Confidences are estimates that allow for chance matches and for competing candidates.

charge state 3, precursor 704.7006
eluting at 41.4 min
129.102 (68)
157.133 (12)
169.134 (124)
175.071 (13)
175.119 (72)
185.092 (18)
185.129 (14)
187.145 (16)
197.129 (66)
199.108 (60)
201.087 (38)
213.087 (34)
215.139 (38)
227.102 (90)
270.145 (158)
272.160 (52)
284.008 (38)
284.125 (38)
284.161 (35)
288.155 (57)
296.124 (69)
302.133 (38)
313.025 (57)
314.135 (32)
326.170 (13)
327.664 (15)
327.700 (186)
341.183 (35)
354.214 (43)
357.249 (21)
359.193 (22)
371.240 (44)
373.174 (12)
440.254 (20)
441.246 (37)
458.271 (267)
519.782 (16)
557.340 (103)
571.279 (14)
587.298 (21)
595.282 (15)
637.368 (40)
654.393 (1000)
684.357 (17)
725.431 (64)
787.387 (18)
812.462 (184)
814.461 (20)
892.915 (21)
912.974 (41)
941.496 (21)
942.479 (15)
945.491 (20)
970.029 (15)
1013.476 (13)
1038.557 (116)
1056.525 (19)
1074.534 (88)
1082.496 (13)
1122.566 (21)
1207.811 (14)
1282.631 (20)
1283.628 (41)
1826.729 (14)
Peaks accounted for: 175.119: y1 | 371.240: y3 | 458.271: y4 | 557.340: y5 | 654.393: y6 | 327.700: y6^2 | 725.431: y7 | 812.462: y8 | 941.496: y9 | 1038.557: y10 | 519.782: y10^2 | 1282.631: y12 | 912.974: y17^2 | 175.071: b2 | 288.155: b3 | 359.193: b4 | 945.491: b9 | 1074.534: b10 | 354.214: y3-NH3 | 441.246: y4-NH3 | 637.368: y6-NH3 | 270.145: b3-H2O | 341.183: b4-H2O | 684.357: b7-H2O | 1056.525: b10-H2O | 157.133: int IA-CO | 169.134: int PV-CO | 185.092: int SP | 185.129: int IA | 187.145: int TL-CO | 197.129: int PV | 199.108: int EP-CO | 201.087: int AE | 215.139: int TL | 227.102: int EP | 272.160: int SIA | 284.125: int AET-H2O | 284.161: int PVS | 296.124: int PES-H2O | 302.133: int AET | 314.135: int PES | 373.174: int KDE
Peptide candidates:
* SSIAETLKDEPESAPVSPVR	99%
Elemental formula: C90H150N24O34; Calculated mass: 2111.0746 Da; Mass error: +2.5 ppm; Share of listed intensity explained: 87%; Bonds covered: 14 of 19; Measured neutral mass: 2111.080 Da; Residues the ladder does not order: E5-K8, P18-V19

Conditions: Organism: Homo sapiens. The fragments were produced by HCD.